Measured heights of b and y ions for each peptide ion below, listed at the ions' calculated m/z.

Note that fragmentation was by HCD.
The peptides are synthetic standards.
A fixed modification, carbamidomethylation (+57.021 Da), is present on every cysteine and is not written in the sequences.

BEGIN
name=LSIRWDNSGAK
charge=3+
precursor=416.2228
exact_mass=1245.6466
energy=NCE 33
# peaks
567.289 <100> [y10^2]
147.113 <28> [y1]
523.773 <27> [y9^2]
201.123 <13> [b2]
218.150 <11> [y2]
275.171 <9> [y3]
476.246 <9> [y5]
362.203 <8> [y4]
777.353 <6> [y7]
467.230 <5> [y8^2]
515.259 <3> [b9^2]
591.273 <3> [y6]
771.415 <1> [b6]
933.454 <1> [y8]
END

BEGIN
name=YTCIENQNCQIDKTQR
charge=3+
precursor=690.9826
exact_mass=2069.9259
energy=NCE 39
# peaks
532.320 <100> [y4]
647.347 <69> [y5]
175.119 <57> [y1]
404.225 <51> [y3]
760.431 <43> [y6]
1048.520 <40> [y8]
1162.563 <36> [y9]
888.490 <29> [y7]
303.178 <22> [y2]
265.118 <18> [b2]
581.785 <12> [y9^2]
702.836 <12> [y11^2]
1533.707 <11> [y12]
524.764 <9> [y8^2]
1290.622 <9> [y10]
1404.665 <8> [y11]
425.149 <7> [b3]
767.357 <7> [y12^2]
645.815 <5> [y10^2]
END

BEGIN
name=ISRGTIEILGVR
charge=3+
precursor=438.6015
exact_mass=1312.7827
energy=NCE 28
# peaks
331.209 <100> [y3]
757.420 <98> [b7]
444.293 <96> [y4]
557.377 <49> [y5]
870.504 <38> [b8]
628.378 <28> [b6]
515.294 <23> [b5]
686.420 <22> [y6]
600.857 <19> [y11^2]
175.119 <12> [y1]
222.650 <10> [y4^2]
379.214 <10> [b7^2]
274.187 <4> [y2]
279.192 <4> [y5^2]
435.756 <3> [b8^2]
END

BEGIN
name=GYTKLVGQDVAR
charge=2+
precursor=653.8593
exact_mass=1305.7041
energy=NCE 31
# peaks
645.331 <100> [y6]
744.400 <92> [y7]
857.484 <80> [y8]
563.319 <31> [b5]
543.817 <25> [y10^2]
493.293 <20> [y9^2]
662.387 <19> [b6]
985.579 <16> [y9]
345.224 <15> [y3]
221.092 <13> [b2]
322.140 <11> [b3]
175.119 <9> [y1]
588.310 <8> [y5]
1086.627 <8> [y10]
450.235 <5> [b4]
460.251 <5> [y4]
962.494 <4> [b9]
246.156 <3> [y2]
719.409 <2> [b7]
1132.600 <2> [b11]
531.285 <1> [b10^2]
END

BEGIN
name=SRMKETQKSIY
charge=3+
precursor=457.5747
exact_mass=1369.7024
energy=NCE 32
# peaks
182.081 <100> [y1]
538.779 <65> [b9^2]
495.263 <33> [b8^2]
595.322 <29> [b10^2]
503.276 <23> [b4]
861.425 <22> [b7]
244.140 <15> [b2]
316.663 <14> [b5^2]
375.181 <11> [b3]
632.318 <10> [b5]
510.292 <8> [y4]
733.366 <7> [b6]
367.187 <6> [b6^2]
498.772 <6> [y8^2]
END

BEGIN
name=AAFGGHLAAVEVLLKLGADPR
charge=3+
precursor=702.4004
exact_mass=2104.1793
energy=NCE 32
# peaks
272.172 <100> [y2]
917.515 <12> [b19^2]
1123.589 <7> [b12]
175.119 <6> [y1]
1024.521 <6> [b11]
654.336 <5> [b7]
1236.674 <5> [b13]
512.764 <4> [b11^2]
562.298 <4> [b12^2]
628.341 <4> [y6]
795.972 <4> [b16^2]
895.478 <4> [b10]
1349.758 <4> [b14]
515.257 <3> [y5]
541.252 <3> [b6]
725.373 <3> [b8]
756.436 <3> [y7]
618.840 <2> [b13^2]
824.483 <2> [b17^2]
869.520 <2> [y8]
908.526 <2> [y18^2]
982.604 <1> [y9]
END

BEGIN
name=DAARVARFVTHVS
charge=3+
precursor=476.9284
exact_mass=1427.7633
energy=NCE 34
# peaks
612.833 <100> [b11^2]
544.304 <43> [b10^2]
205.118 <10> [y2]
106.050 <4> [y1]
493.780 <4> [b9^2]
370.712 <3> [b7^2]
187.071 <2> [b2]
444.246 <1> [b8^2]
END

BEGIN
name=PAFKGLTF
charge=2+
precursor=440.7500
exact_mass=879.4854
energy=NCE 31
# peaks
166.086 <100> [y1]
169.097 <39> [b2]
267.134 <34> [y2]
783.440 <32> [y7]
712.403 <28> [y6]
565.334 <26> [y5]
614.366 <18> [b6]
316.166 <17> [b3]
501.282 <12> [b5]
715.414 <10> [b7]
444.261 <8> [b4]
END

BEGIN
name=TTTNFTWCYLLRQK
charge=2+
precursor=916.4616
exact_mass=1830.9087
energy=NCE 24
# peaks
815.414 <100> [y12^2]
1267.662 <73> [y9]
980.535 <67> [y7]
1166.614 <60> [y8]
431.272 <55> [y3]
764.890 <47> [y11^2]
544.357 <44> [y4]
565.262 <32> [b5]
1414.730 <17> [y10]
657.441 <16> [y5]
820.504 <16> [y6]
707.869 <13> [y10^2]
843.409 <13> [b13^2]
275.171 <12> [y2]
1557.752 <11> [b12]
418.193 <9> [b4]
666.309 <9> [b6]
END

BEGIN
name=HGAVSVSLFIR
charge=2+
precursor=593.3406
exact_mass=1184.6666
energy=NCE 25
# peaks
821.488 <100> [y7]
1048.615 <100> [y10]
195.088 <67> [b2]
365.193 <67> [b4]
920.556 <67> [y8]
991.594 <67> [y9]
266.125 <33> [b3]
END

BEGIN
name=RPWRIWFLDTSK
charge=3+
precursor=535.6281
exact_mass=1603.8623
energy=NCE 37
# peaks
635.846 <100> [b9^2]
147.113 <24> [y1]
234.145 <15> [y2]
335.193 <15> [y3]
521.790 <14> [b7^2]
578.332 <11> [b8^2]
686.370 <8> [b10^2]
729.886 <7> [b11^2]
298.674 <5> [b4^2]
440.240 <4> [b3]
448.256 <4> [b6^2]
254.161 <3> [b2]
450.219 <3> [y4]
563.304 <3> [y5]
710.372 <3> [y6]
724.888 <3> [y11^2]
676.362 <1> [y10^2]
END

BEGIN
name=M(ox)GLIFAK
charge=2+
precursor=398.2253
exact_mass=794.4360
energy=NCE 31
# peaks
365.218 <100> [y3]
147.113 <84> [y1]
478.302 <84> [y4]
218.150 <81> [y2]
318.148 <34> [b3]
648.408 <34> [y6]
205.064 <27> [b2]
591.386 <16> [y5]
END

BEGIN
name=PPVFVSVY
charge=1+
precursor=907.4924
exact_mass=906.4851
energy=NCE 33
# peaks
441.250 <100> [b4]
627.350 <34> [b6]
540.318 <32> [b5]
294.181 <12> [b3]
726.419 <12> [b7]
195.113 <3> [b2]
182.081 <2> [y1]
281.150 <2> [y2]
END

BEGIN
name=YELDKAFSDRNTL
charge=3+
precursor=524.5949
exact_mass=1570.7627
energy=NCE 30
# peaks
640.336 <100> [y11^2]
705.353 <81> [y6]
704.857 <60> [y12^2]
293.113 <47> [b2]
852.421 <46> [y7]
923.458 <37> [y8]
526.280 <31> [y9^2]
583.794 <30> [y10^2]
132.102 <13> [y1]
618.321 <13> [y5]
503.294 <11> [y4]
720.356 <5> [b6]
1051.553 <4> [y9]
233.150 <3> [y2]
670.318 <3> [b11^2]
720.841 <3> [b12^2]
1166.580 <3> [y10]
406.197 <2> [b3]
462.233 <1> [y8^2]
END